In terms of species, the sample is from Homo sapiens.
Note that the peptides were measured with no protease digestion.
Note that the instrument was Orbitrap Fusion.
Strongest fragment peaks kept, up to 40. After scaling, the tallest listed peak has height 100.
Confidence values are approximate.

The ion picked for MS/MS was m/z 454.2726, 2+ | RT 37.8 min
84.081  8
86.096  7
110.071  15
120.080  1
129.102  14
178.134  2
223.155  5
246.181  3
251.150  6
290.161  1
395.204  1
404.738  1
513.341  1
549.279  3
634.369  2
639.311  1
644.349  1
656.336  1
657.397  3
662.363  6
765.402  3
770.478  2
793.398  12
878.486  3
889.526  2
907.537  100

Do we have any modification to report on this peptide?
No modification to report.

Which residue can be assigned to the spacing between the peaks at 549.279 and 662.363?
Between the peaks lies a gap of 113.084, matching leucine or isoleucine (L/I), for which the residue mass is 113.084.

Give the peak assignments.
- 907.54: prec
- 110.07: imm. H
- 84.08: imm. K-NH3
- 86.10: imm. L/I
- 662.36: b7
- 251.15: b2
- 223.16: a2
- 657.40: y7
- 549.28: b6
- 246.18: y2
- 634.37: a7
- 770.48: y8
- 644.35: b7-H2O
- 395.20: b4
- 513.34: y5
- 290.16: b3-H2O

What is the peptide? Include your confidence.
HLGSPGLKV (99%)

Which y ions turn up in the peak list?
y2, y5, y7 and y8.

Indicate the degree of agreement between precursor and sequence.
Error in ppm: +2.1 (calculated m/z 454.2716).